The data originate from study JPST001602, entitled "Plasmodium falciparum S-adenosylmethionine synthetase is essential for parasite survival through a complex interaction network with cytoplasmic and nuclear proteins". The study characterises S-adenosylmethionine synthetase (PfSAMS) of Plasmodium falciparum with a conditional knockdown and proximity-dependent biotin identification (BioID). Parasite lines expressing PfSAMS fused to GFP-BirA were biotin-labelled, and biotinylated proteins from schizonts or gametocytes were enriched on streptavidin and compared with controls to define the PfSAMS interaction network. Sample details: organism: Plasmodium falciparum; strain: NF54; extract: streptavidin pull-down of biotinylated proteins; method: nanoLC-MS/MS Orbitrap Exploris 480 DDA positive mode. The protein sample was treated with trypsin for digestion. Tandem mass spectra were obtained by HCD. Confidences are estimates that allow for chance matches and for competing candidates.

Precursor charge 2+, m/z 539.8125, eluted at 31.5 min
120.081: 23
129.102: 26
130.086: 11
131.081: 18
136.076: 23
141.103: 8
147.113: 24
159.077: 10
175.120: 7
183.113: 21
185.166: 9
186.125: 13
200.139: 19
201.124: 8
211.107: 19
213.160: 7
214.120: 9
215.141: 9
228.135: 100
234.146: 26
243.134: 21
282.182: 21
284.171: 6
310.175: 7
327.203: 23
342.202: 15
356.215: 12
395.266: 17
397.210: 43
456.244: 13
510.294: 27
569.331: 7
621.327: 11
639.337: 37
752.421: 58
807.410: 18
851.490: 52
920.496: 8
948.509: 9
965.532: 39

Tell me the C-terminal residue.
Lysine [K].

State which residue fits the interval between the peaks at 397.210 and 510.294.
Delta = 113.084; match: leucine or isoleucine (L/I) (residue mass 113.084).

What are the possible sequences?
INVLEIYSK
Chance of being right: 0.99

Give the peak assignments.
y1 147.11, y2 234.15, y3 397.21, y4 510.29, y5 639.34, y6 752.42, y7 851.49, y8 965.53, b2 228.14, b3 327.20, b5 569.33, y1-H2O 129.10, y1-NH3 130.09, y5-H2O 621.33, y8-NH3 948.51, b2-NH3 211.11, b3-NH3 310.18, a2 200.14, internal VL-CO 185.17, internal NV-CO 186.13, internal VL 213.16, internal NV 214.12, internal LE-CO 215.14, internal LE 243.13, internal VLE 342.20, internal NVLE 456.24, immonium Y 136.08

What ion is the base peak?
m/z 228.135 is identified as b2, representing the first 2 residues (IN), charge 1+.

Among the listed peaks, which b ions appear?
b2, b3 and b5.

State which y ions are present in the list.
y1, y2, y3, y4, y5, y6, y7 and y8.